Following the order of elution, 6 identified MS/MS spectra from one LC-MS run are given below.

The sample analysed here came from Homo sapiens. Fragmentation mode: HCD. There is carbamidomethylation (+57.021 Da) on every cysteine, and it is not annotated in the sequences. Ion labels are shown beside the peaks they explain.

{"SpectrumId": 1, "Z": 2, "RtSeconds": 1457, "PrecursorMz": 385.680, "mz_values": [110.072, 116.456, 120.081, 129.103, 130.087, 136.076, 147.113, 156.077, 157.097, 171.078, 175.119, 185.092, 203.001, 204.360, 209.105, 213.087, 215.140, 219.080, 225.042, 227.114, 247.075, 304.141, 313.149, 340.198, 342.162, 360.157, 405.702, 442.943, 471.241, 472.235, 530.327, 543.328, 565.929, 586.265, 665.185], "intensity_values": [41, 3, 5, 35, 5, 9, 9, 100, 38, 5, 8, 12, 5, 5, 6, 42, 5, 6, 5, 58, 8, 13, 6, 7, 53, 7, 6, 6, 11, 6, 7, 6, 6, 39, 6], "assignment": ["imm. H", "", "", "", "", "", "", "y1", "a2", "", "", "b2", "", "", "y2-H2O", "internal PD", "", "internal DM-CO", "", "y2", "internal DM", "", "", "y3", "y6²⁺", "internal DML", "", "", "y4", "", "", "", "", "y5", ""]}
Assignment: SPDMLAH, probability 99%
Modifications: none | Chemical formula: C32H51N9O11S | Calculated mass: 769.3429 Da | Stretches of unproven order: none

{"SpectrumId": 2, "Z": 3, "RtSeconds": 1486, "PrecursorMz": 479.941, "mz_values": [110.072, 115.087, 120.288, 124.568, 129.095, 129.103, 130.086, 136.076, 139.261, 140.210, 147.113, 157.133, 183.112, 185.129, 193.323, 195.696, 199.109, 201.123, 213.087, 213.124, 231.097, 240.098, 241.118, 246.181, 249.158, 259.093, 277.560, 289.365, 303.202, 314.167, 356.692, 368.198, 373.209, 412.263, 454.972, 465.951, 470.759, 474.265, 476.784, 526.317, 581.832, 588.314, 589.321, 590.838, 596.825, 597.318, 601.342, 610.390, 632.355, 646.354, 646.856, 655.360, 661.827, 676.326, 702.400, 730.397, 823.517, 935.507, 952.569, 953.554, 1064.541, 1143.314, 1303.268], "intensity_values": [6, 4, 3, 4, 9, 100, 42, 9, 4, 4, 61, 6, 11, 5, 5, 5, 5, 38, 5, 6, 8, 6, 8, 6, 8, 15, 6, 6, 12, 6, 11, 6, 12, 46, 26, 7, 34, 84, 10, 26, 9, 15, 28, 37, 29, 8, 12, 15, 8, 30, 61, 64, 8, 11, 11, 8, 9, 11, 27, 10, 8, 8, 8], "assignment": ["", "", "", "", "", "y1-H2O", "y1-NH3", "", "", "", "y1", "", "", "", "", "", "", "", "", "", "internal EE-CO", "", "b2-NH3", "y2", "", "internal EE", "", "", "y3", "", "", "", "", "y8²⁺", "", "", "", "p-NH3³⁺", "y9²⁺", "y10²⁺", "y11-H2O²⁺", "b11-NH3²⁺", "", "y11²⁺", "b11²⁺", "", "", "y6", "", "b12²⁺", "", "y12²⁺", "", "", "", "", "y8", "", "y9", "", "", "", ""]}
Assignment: KEEVEGRPPIGVK, probability 99%
Modifications: none | Chemical formula: C63H108N18O20 | Calculated mass: 1436.7987 Da | Stretches of unproven order: G6-R7, P8-I10

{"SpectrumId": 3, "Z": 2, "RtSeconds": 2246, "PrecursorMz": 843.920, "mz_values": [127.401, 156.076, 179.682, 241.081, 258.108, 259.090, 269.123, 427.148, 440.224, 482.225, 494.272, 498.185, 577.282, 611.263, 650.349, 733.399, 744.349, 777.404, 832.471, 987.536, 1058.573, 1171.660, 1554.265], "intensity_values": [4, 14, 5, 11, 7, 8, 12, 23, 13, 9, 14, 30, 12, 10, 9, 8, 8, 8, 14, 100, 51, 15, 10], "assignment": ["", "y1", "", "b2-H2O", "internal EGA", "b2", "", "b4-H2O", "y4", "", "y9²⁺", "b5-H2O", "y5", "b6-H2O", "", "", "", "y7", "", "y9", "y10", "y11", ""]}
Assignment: EEEGALAPLLSHGQVH, probability 90%
Modifications: none | Chemical formula: C73H115N21O25 | Calculated mass: 1685.8373 Da | Stretches of unproven order: E3-A5, P8-L9, L10-S11, G13-V15

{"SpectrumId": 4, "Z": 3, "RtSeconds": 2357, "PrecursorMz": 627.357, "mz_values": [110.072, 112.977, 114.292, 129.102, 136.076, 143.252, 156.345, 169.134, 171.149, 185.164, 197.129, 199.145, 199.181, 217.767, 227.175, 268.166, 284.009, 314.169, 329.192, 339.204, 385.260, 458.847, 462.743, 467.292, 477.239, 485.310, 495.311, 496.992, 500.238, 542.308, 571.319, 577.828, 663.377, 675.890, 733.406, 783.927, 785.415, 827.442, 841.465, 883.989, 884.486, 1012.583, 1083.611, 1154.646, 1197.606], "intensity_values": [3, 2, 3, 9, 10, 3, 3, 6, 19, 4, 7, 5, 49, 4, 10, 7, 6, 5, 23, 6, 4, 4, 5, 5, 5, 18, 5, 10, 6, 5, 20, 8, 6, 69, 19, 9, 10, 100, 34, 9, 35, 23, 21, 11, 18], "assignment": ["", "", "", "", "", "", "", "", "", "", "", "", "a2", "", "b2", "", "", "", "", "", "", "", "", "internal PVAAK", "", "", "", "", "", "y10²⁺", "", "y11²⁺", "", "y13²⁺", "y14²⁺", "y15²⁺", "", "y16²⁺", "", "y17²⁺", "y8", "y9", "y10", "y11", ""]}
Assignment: LLSTDPVAAKEVVLAEKP, probability 90%
Modifications: none | Chemical formula: C85H146N20O27 | Calculated mass: 1879.0666 Da | Stretches of unproven order: P6-V7, E11-P18

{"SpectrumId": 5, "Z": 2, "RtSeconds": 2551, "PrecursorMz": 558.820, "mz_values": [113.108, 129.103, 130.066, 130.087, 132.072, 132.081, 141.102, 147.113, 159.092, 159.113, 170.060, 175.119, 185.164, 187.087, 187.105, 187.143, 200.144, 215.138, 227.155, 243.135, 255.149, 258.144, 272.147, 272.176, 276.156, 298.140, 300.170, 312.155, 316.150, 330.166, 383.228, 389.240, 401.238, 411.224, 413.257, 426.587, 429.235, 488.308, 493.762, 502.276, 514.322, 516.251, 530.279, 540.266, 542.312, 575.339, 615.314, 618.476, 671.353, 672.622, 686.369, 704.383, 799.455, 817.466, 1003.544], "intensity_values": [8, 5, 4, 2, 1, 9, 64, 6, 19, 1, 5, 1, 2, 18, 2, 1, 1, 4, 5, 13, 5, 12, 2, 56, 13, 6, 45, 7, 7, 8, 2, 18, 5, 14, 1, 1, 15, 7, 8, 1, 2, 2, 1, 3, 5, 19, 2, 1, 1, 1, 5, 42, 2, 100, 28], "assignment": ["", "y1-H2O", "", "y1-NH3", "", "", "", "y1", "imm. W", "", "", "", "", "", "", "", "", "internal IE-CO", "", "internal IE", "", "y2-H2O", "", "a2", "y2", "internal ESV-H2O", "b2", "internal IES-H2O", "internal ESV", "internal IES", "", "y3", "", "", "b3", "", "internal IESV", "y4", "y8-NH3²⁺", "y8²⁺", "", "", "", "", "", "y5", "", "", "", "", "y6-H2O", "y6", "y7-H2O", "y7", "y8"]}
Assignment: IWIESVIEK, probability 99%
Modifications: none | Chemical formula: C53H85N11O15 | Calculated mass: 1115.6227 Da | Stretches of unproven order: none

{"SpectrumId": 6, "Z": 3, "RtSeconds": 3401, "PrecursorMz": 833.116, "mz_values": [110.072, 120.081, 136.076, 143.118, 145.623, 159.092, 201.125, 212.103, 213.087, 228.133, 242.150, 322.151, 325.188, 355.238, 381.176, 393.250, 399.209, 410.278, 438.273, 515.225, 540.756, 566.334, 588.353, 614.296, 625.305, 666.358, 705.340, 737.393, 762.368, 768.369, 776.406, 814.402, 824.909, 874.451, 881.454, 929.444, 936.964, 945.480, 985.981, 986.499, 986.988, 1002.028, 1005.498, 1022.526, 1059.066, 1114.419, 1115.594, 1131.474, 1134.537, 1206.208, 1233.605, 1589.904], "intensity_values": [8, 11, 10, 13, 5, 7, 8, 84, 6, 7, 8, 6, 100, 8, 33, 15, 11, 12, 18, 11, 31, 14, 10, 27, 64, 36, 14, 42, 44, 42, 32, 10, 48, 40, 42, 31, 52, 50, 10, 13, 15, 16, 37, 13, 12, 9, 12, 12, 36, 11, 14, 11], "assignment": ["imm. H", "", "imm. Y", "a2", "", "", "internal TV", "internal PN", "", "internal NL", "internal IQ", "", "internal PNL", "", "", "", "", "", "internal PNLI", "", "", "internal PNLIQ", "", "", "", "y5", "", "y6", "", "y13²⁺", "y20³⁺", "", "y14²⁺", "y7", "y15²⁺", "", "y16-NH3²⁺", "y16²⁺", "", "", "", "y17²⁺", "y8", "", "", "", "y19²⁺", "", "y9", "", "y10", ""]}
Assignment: AVPNLIQLITNSVEMHAYTVQR, probability 99%
Modifications: none | Chemical formula: C110H181N31O33S | Calculated mass: 2496.3159 Da | Stretches of unproven order: A1-V2, N4-L5, T10-S12, Y18-R22